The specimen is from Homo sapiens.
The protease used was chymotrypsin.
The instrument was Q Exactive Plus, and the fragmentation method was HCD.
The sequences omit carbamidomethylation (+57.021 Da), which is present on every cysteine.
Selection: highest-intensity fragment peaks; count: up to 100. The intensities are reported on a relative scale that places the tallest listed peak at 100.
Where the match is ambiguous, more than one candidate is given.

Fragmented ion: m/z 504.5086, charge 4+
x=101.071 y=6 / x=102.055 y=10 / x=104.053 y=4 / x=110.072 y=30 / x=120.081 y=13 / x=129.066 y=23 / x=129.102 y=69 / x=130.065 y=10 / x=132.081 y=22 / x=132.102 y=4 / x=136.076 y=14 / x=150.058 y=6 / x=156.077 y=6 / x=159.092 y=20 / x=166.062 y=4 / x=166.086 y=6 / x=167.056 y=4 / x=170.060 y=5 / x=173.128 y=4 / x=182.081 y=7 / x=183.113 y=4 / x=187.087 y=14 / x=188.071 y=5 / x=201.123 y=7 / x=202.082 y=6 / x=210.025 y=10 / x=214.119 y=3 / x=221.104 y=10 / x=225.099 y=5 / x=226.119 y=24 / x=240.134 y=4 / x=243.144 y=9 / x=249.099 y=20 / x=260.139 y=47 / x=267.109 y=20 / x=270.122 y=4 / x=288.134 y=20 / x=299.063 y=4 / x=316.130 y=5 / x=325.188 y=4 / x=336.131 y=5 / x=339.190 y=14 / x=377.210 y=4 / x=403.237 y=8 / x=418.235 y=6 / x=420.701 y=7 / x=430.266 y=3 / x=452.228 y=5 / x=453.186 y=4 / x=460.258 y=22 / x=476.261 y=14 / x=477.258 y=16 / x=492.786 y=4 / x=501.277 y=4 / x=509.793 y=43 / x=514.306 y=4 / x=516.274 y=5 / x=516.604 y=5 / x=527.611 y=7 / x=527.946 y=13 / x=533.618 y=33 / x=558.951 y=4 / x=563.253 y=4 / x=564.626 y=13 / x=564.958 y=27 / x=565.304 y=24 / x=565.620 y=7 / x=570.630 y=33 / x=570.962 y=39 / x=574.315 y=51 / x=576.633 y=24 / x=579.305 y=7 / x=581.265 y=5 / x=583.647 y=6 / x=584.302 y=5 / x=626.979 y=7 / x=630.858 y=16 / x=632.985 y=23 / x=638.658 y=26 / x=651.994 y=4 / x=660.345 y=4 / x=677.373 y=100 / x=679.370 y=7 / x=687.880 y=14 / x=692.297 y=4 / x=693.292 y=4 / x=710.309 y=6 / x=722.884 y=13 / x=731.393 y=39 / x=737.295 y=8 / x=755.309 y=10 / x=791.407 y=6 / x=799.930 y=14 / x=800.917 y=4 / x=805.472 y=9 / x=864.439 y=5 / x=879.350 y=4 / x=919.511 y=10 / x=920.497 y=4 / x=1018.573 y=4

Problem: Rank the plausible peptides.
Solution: TWEHSNLEVNKPKNRY
Confidence: 0.99
Next best: -

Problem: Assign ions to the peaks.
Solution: 677.373 [y5], 574.315 [y9++], 260.139 [a2], 509.793 [y8++], 731.393 [y12++], 533.618 [y13+++], 110.072 [imm. H], 638.658 [y15+++], 576.633 [y14+++], 565.304 [y9-H2O++], 460.258 [y7++], 159.092 [imm. W], 267.109 [int(EH)], 288.134 [b2], 249.099 [int(EH-H2O)], 630.858 [y10++], 687.880 [y11++], 799.930 [y13++], 136.076 [imm. Y], 339.190 [y5++], 722.884 [y12-NH3++], 919.511 [y7], 755.309 [b6], 102.055 [imm. E], 805.472 [y6], 243.144 [int(NK)], 403.237 [y6++], 737.295 [b6-H2O], 679.370 [y11-NH3++], 182.081 [y1], 202.082 [int(SN)], 791.407 [y13-NH3++], 864.439 [y14++], 225.099 [int(HS)], 452.228 [y3], 316.130 [int(WE)], 270.122 [b2-H2O], 501.277 [y8-NH3++], 1018.573 [y8], 660.345 [y5-NH3], 453.186 [int(WEH)], 214.119 [int(VN)]

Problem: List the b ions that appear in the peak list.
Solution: b2 and b6.